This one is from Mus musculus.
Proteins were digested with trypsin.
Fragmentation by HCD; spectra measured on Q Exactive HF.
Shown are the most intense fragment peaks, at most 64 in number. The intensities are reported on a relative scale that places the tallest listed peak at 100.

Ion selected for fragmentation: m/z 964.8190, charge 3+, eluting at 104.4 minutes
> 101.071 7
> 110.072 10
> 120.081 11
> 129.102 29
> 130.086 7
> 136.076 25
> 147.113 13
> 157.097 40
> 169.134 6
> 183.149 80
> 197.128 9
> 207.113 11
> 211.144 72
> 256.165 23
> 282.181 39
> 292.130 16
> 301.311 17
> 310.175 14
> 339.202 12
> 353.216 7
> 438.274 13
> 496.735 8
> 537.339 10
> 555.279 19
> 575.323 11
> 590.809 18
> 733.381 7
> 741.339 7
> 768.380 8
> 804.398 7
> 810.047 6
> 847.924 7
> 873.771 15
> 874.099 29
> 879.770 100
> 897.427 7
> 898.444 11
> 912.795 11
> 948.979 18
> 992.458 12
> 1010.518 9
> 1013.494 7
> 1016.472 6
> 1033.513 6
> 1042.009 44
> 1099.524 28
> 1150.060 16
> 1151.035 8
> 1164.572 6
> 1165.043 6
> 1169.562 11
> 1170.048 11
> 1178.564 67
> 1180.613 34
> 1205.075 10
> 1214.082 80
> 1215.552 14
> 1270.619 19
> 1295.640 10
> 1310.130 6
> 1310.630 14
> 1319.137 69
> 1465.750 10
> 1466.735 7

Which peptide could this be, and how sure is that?
GVVPLAGTDGETTTQGLDGLLERCAQYK, very high, 99%

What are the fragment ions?
y1 147.113, y2 310.175, y6 768.380, y7 897.427, y8 1010.518, y10 1180.613, y10++ 590.809, y11 1295.640, y13 1465.750, y13++ 733.381, y15++ 847.924, y16++ 898.444, y17++ 948.979, y18++ 1013.494, y19++ 1042.009, y20++ 1099.524, y21++ 1150.060, y22++ 1178.564, y23++ 1214.082, y24++ 1270.619, y25++ 1319.137, y25+++ 879.770, b2 157.097, b3 256.165, b4 353.216, b6 537.339, y1-NH3 130.086, y19-NH3++ 1033.513, y22-H2O++ 1169.562, y22-NH3++ 1170.048, y23-H2O++ 1205.075, y25-H2O++ 1310.130, y25-NH3++ 1310.630, b16-H2O 1466.735, a2 129.102, internal-VP-CO 169.134, internal-PL-CO 183.149, internal-VP 197.128, internal-PL 211.144, internal-PLA 282.181, internal-QY 292.130, internal-PLAG 339.202, internal-PLAGTD 555.279, imm Q 101.071, imm Y 136.076